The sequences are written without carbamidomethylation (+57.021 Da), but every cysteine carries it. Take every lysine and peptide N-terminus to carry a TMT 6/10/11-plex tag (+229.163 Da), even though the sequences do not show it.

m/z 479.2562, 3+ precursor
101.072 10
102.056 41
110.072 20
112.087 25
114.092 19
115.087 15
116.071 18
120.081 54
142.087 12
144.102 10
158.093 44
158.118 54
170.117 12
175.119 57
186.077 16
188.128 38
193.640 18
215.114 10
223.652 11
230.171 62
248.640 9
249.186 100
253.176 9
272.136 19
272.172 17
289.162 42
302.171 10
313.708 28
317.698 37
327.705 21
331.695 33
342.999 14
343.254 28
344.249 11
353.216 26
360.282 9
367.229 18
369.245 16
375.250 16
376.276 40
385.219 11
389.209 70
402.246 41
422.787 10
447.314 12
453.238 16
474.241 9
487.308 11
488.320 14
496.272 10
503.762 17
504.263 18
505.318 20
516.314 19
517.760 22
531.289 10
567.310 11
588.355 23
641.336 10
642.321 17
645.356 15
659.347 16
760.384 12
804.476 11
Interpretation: RFEDQELGGR
Match probability: 99%
Alternatives: -
Precursor mass error: +3.4 ppm | Bonds covered: 7 of 9 | Source protein: Tyrosine-protein kinase BAZ1B (Baz1b, Q9Z277) | Protein positions: 580-589
Peak assignments:
- 101.072: imm Q
- 102.056: imm E
- 112.087: imm R-NH3
- 120.081: imm F
- 158.093: y1-NH3
- 175.119: y1
- 193.640: b1 2+
- 215.114: y2-NH3
- 230.171: cleaved tag
- 272.136: y3-NH3
- 289.162: y3
- 331.695: b3 2+
- 385.219: y4-NH3
- 389.209: b4 2+
- 402.246: y4
- 453.238: b5 2+
- 516.314: b2-NH3
- 517.760: b6 2+
- 531.289: y5
- 641.336: y6-H2O
- 642.321: y6-NH3
- 645.356: b3-NH3
- 659.347: y6
- 760.384: b4-NH3

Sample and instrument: organism=Mus musculus. For digestion, trypsin was used. Acquired on Q Exactive with HCD.